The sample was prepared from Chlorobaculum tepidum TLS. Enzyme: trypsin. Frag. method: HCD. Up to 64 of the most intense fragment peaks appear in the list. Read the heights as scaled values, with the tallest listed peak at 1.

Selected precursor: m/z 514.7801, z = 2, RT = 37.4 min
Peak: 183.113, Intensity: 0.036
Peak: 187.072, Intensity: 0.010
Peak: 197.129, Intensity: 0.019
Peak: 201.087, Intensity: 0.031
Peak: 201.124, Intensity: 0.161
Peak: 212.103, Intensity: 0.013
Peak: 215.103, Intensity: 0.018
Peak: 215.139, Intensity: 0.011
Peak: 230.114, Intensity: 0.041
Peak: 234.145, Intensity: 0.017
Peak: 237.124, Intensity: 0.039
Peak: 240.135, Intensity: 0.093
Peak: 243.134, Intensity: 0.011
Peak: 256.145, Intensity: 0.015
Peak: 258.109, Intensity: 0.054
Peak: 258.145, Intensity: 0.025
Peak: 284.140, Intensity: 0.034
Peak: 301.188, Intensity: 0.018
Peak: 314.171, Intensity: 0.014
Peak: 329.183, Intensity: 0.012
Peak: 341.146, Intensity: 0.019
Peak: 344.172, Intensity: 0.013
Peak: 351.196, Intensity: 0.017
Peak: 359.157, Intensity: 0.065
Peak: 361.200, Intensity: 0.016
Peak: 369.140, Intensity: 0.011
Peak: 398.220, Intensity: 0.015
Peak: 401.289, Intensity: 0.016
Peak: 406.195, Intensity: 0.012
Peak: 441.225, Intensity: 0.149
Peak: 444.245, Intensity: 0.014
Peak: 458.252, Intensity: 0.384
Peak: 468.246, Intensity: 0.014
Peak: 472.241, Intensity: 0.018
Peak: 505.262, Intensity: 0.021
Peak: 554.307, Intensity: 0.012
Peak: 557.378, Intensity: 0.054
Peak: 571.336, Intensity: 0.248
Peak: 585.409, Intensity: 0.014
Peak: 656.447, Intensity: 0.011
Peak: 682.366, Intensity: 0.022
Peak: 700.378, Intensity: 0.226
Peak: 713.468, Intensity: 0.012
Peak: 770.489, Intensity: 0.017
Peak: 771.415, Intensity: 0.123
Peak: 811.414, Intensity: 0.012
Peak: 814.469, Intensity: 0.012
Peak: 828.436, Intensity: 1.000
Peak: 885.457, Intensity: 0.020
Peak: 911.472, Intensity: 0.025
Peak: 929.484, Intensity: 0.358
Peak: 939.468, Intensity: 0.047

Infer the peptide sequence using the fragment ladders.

The precursor ion (m/z 514.7801, charge 2+) has a neutral mass of 1027.546 Da.

y series from the C-terminal end, starting value H2O + H+ (19.018):
y2 361.200: +342.182 = possibly R + W (order not shown)
y3 458.252: +97.052 = P
y4 571.336: +113.084 = L/I
y5 700.378: +129.042 = E
y6 771.415: +71.037 = A
y7 828.436: +57.021 = G
y8 929.484: +101.048 = T
Going from the last y ion to the whole peptide (MH+): 99.07 = V

b series (read from the N-terminus; start 1.007, a proton):
b2 201.124: +200.117 = possibly L/I + S, or T + V (order not shown)
b3 258.145: +57.021 = G
b4 329.183: +71.038 = A

These singly charged ions give only part of the sequence: VTGAELP[gap 342.182]. I and L are not distinguished.

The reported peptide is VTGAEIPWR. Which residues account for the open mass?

342.182 Da is WR, whose residues add up to 342.180.
Whole peptide: calculated 1027.545 Da, measured 1027.546.

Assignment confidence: near certain
Assigned peaks:
ion	m/z
b2-H2O	183.113
int(AE)	201.087
b2	201.124
int(TGA-H2O)	212.103
int(EI-CO)	215.139
int(TGA)	230.114
b3-H2O	240.135
int(EI)	243.134
int(PW-CO)	256.145
int(GAE)	258.109
b3	258.145
int(PW)	284.140
a4	301.188
int(AEI)	314.171
b4	329.183
y2-NH3	344.172
int(TGAE)	359.157
y2	361.200
y3-NH3	441.225
y3	458.252
y4-NH3	554.307
y4	571.336
y5-H2O	682.366
y5	700.378
y6	771.415
y7-NH3	811.414
y7	828.436
y8-H2O	911.472
y8	929.484